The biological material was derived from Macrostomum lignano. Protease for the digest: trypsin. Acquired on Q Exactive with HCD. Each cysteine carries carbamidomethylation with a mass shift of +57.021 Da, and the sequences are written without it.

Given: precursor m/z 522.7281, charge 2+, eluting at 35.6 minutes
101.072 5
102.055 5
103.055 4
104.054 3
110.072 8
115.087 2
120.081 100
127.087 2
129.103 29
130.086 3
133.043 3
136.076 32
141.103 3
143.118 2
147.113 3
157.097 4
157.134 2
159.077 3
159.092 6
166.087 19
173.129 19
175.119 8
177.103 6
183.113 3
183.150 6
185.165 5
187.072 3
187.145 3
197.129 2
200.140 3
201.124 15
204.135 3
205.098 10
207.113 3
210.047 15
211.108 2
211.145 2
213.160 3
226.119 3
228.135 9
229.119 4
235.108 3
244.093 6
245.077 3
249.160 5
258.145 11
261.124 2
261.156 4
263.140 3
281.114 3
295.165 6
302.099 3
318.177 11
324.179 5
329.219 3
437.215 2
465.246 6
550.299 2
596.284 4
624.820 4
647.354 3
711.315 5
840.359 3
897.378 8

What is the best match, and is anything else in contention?
FGEDMFGGGK
Confidence: 0.99

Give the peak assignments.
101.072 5 none
102.055 5 Imm-E
103.055 4 none
104.054 3 Imm-M
110.072 8 none
115.087 2 none
120.081 100 Imm-F
127.087 2 none
129.103 29 y1-H2O
130.086 3 y1-NH3
133.043 3 none
136.076 32 none
141.103 3 none
143.118 2 none
147.113 3 y1
157.097 4 none
157.134 2 none
159.077 3 none
159.092 6 none
166.087 19 none
173.129 19 none
175.119 8 none
177.103 6 a2
183.113 3 none
183.150 6 none
185.165 5 none
187.072 3 none
187.145 3 none
197.129 2 none
200.140 3 none
201.124 15 none
204.135 3 y2
205.098 10 b2
207.113 3 none
210.047 15 none
211.108 2 none
211.145 2 none
213.160 3 none
226.119 3 none
228.135 9 none
229.119 4 none
235.108 3 none
244.093 6 none
245.077 3 none
249.160 5 none
258.145 11 none
261.124 2 none
261.156 4 y3
263.140 3 none
281.114 3 none
295.165 6 none
302.099 3 internal GED
318.177 11 y4
324.179 5 none
329.219 3 none
437.215 2 none
465.246 6 y5
550.299 2 none
596.284 4 y6
624.820 4 none
647.354 3 none
711.315 5 y7
840.359 3 y8
897.378 8 y9

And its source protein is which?
Uncharacterized protein (BOX15_Mlig007387g1, A0A267EGK1), residues 38 to 47.

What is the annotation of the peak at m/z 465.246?
Ion: y5. m/z: 465.246. Corresponds to the last 5 residues (FGGGK), charge 1+.

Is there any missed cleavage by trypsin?
Missed cleavages: none.

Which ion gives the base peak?
Ion Imm-F is the peak at m/z 120.081: the immonium ion of phenylalanine.